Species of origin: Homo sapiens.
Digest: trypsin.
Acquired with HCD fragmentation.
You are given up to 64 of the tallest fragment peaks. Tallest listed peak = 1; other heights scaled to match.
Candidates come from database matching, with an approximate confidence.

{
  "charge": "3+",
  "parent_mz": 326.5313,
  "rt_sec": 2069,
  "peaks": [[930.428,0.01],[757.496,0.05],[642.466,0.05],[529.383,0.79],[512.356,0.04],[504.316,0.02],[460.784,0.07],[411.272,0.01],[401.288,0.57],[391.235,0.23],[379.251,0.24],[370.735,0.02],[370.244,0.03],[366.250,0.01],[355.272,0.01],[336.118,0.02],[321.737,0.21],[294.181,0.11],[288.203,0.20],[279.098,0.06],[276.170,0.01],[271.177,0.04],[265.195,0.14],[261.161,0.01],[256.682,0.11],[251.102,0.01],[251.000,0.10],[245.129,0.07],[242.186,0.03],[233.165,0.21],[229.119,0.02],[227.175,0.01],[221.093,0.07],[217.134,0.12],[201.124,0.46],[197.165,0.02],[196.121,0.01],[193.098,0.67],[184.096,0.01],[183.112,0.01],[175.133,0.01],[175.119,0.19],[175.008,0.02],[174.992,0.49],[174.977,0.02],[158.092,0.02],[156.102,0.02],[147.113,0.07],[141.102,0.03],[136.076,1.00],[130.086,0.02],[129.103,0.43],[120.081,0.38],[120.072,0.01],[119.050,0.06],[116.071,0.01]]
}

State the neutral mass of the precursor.
Subtract 1.00728 from the m/z and multiply the result by 3: 976.572 Da.

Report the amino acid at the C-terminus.
Arginine, written R.

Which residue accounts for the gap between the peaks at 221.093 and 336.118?
Gap 115.025: aspartate (D), residue mass 115.027.

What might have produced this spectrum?
GYDIKLLR
Certainty: confident

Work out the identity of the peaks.
136.076 [imm. Y]; 158.092 [y1-NH3+]; 175.119 [y1+]; 193.098 [a2+]; 201.124 [internal DI-CO]; 221.093 [b2+]; 227.175 [internal LL]; 229.119 [internal DI]; 242.186 [internal IK]; 251.102 [internal YD-CO]; 256.682 [y4-NH3++]; 265.195 [y4++]; 271.177 [y2-NH3+]; 279.098 [internal YD]; 288.203 [y2+]; 321.737 [y5++]; 336.118 [b3+]; 355.272 [internal IKL]; 370.244 [y6-H2O++]; 370.735 [y6-NH3++]; 379.251 [y6++]; 401.288 [y3+]; 460.784 [y7++]; 512.356 [y4-NH3+]; 529.383 [y4+]; 642.466 [y5+]; 757.496 [y6+]

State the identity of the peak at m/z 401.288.
m/z 401.288 represents y3+, namely the last 3 residues (LLR), charge 1+.

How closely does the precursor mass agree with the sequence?
By calculation the m/z is 326.5308, which means an error of +1.5 ppm.

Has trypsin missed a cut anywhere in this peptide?
Total missed: 1 (after K5).

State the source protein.
Phosphatidylinositol-3,5-bisphosphate 3-phosphatase MTMR14 (MTMR14, Q8NCE2), residues 197 to 204.